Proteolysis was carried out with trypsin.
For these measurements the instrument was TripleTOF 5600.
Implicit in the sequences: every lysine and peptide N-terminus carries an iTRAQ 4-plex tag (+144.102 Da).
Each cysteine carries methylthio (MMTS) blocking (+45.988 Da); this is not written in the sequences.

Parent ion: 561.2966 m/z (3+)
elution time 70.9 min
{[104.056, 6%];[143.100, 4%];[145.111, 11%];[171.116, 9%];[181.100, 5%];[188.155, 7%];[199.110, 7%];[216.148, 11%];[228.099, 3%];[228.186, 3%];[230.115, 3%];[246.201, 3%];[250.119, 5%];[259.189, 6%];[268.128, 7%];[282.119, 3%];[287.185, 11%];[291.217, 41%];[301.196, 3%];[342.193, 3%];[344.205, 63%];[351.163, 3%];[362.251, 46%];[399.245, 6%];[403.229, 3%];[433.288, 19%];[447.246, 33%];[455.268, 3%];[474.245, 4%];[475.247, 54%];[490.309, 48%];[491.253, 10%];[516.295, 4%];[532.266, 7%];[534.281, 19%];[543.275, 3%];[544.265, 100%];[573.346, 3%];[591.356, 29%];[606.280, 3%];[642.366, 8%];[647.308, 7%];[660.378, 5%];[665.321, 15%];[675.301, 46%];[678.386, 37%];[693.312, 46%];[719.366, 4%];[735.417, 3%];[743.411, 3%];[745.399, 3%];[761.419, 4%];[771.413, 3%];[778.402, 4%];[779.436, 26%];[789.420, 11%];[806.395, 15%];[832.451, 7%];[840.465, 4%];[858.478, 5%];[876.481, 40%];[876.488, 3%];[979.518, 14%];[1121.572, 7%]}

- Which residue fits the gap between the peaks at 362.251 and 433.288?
  Difference 71.037, in line with alanine (A) (residue mass 71.037).

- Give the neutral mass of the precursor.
  1680.868 Da, calculated as (m/z − 1.00728) × 3.

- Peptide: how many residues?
  Residues: 15.

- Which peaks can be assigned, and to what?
  y1 = 291.22, y2 = 362.25, y3 = 433.29, y4 = 490.31, y5 = 591.36, y6 = 678.39, y7 = 779.44, y8 = 876.49, b1 = 216.15, b2 = 287.19, b3 = 344.21, b4 = 475.25, b6 = 693.31, b7 = 806.40, y5-H2O = 573.35, y6-H2O = 660.38, y7-H2O = 761.42, y8-H2O = 858.48, b5-H2O = 544.27, b6-H2O = 675.30, a1 = 188.16, a2 = 259.19, a4 = 447.25, a6 = 665.32, a7 = 778.40

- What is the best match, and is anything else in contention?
  AAGMSMIPTSTGAAK
Chance of being right: 0.99

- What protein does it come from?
  Type I glyceraldehyde-3-phosphate dehydrogenase (gap, A0A2W1KLT3), residues 204 to 218; the same sequence is also encoded elsewhere (other genes: 1).

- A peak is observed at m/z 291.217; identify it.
  The ion at m/z 291.217 is y1, corresponding to the last residue (K), charge 1+.

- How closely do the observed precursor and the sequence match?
  Compared with the calculated m/z (561.3000), the error amounts to -6.1 ppm.